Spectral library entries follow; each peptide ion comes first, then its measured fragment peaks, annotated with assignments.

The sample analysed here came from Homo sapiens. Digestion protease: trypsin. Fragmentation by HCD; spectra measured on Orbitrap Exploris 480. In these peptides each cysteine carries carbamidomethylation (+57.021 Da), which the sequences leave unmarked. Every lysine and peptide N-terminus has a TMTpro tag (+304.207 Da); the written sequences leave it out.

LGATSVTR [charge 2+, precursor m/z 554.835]
110.071 : 92, 112.087 : 68 immonium R-NH3, 115.087 : 44, 116.070 : 46, 136.075 : 37,
143.081 : 40, 158.092 : 90 y1-NH3, 171.076 : 37, 175.119 : 427 y1, 216.134 : 38,
230.170 : 167, 233.180 : 60, 259.139 : 111 y2-NH3, 276.166 : 42 y2, 299.134 : 32,
305.213 : 189 tag ion, 323.225 : 627, 358.716 : 41, 382.725 : 29, 390.303 : 59 a1,
398.203 : 30, 404.282 : 39, 417.258 : 30, 418.298 : 93 b1, 433.272 : 66,
451.319 : 137, 462.266 : 31 y4, 465.335 : 49, 475.318 : 46 b2, 532.822 : 69,
546.357 : 112 b3, 558.355 : 40, 647.401 : 109 b4, 658.429 : 36, 691.373 : 177 y7,
706.438 : 40 a5, 716.429 : 106 b5-H2O, 734.435 : 158 b5, 778.426 : 31, 804.456 : 61,
815.494 : 40 b6-H2O, 833.503 : 88 b6, 876.491 : 33, 879.500 : 90, 904.500 : 54,
906.498 : 33, 909.516 : 31, 930.506 : 89, 933.519 : 48, 935.526 : 79,
936.523 : 95, 947.529 : 561, 947.601 : 43, 948.530 : 681, 948.604 : 71,
950.612 : 58, 951.537 : 468, 952.620 : 86, 953.546 : 1000, 953.611 : 36,
954.623 : 47, 979.528 : 40, 981.540 : 68, 983.541 : 46
Chance of being right: 99%

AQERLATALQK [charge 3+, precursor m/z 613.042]
110.071 : 238, 116.070 : 76, 120.081 : 145, 136.075 : 178, 155.081 : 55,
158.092 : 76, 171.076 : 139, 175.119 : 242, 226.118 : 56, 230.170 : 325,
233.180 : 156, 305.214 : 346 tag ion, 321.208 : 58, 323.225 : 237, 376.251 : 140 b1,
388.287 : 173, 395.230 : 92 b4(2+), 404.282 : 86, 433.273 : 56, 443.258 : 57 b5-NH3(2+),
451.319 : 477 y1, 504.309 : 121 b2, 562.351 : 85 y2-NH3, 579.377 : 185 y2, 629.874 : 107 b9(2+),
633.351 : 105 b3, 662.325 : 67, 663.325 : 74, 692.461 : 126 y3, 693.904 : 99 b10(2+),
702.909 : 62, 763.497 : 87 y4, 766.956 : 83, 772.424 : 140 b4-NH3, 803.474 : 66,
804.481 : 109, 829.981 : 91, 830.483 : 160, 831.984 : 96, 832.988 : 122,
838.492 : 232, 838.991 : 812, 840.999 : 591, 841.500 : 1000, 855.998 : 63,
864.544 : 65 y5, 885.509 : 97 b5-NH3, 1145.658 : 73 b8, 1230.756 : 58, 1258.743 : 115 b9,
1445.815 : 61, 1452.821 : 69, 1453.835 : 81, 1506.845 : 64, 1514.843 : 176,
1516.839 : 360, 1520.855 : 105, 1522.864 : 136, 1524.865 : 270, 1526.878 : 333,
1528.875 : 400, 1552.860 : 103, 1556.873 : 57, 1557.873 : 81
Chance of being right: 99%

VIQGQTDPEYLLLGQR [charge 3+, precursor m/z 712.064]
110.071 : 116, 120.081 : 407, 136.075 : 491 immonium Y, 141.066 : 44, 159.092 : 63,
169.060 : 112, 175.119 : 247 y1, 183.113 : 43, 185.092 : 52 int DP-CO, 186.087 : 182 int QG,
195.075 : 45, 199.107 : 208 int PE-CO, 212.103 : 46, 213.087 : 81 int DP, 227.102 : 312 int PE,
230.170 : 161, 232.176 : 42, 233.180 : 53, 242.149 : 48 int IQ, 277.223 : 61,
305.214 : 179 tag ion, 323.226 : 325, 343.172 : 44 y3-NH3, 360.198 : 247 y3, 376.287 : 109 a1,
388.288 : 60, 390.165 : 107 int PEY, 404.282 : 618 b1, 418.298 : 156, 429.161 : 72,
440.282 : 52, 451.319 : 348, 473.282 : 198 y4, 517.366 : 1000 b2, 534.391 : 43,
564.402 : 84, 586.365 : 266 y5, 616.334 : 42 int PEYLL, 617.429 : 42 a3, 645.425 : 317 b3,
653.371 : 45, 678.446 : 104, 680.429 : 203, 687.894 : 123, 699.449 : 197 y6,
702.446 : 181 b4, 719.472 : 56, 724.410 : 64, 788.408 : 66, 797.432 : 56,
808.490 : 96, 825.456 : 78, 830.503 : 114 b5, 862.513 : 340 y7, 889.453 : 71,
922.531 : 164, 931.553 : 63 b6, 972.526 : 111, 991.558 : 122 y8, 1036.523 : 84,
1046.580 : 221 b7, 1088.608 : 718 y9, 1203.636 : 77 y10, 1304.683 : 55 y11
Chance of being right: 99%